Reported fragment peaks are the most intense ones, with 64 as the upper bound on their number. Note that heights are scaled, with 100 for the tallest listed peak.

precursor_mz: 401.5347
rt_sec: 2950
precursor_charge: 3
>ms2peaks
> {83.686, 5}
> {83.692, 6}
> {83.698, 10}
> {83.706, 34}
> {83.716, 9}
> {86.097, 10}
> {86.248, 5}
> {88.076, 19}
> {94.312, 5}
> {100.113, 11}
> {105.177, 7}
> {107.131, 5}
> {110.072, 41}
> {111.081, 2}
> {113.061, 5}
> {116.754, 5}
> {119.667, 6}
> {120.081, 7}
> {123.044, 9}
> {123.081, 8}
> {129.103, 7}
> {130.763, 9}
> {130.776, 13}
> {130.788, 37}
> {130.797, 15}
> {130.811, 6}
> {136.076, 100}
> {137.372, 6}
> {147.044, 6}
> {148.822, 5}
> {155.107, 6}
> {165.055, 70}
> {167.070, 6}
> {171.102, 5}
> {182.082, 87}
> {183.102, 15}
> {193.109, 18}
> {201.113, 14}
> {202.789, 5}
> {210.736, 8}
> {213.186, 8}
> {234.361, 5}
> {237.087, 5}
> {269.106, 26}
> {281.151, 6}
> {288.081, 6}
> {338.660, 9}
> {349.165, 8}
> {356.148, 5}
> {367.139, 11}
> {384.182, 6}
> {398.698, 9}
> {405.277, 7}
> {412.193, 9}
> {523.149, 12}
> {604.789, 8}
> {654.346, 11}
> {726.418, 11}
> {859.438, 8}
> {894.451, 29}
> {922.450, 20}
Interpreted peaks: 182.082 (y1 +Y) | 281.151 (y2 +V) | 269.106 (b2 +HM) | 338.660 (b5++ +HNR) | 412.193 (b6++ +F) | 922.450 (b7 +V) | 894.451 (a7) | 110.072 (imm. H) | 120.081 (imm. F) | 136.076 (imm. Y)
Peptide call: HMHNRFVVY
Estimated probability: 99%
Modifications: none
Formula: C55H79N17O12S
Monoisotopic mass: 1201.5815 Da
Backbone bonds with an ion: 5 of 8
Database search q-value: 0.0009

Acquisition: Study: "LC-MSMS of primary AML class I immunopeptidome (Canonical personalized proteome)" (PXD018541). In terms of species, the sample is from Homo sapiens. Sample details: material: leukemic blasts; clinical group: acute myeloid leukemia; extract: MHC class I peptides. The peptides went into the measurement without being digested by a protease. Instrument: Q Exactive HF.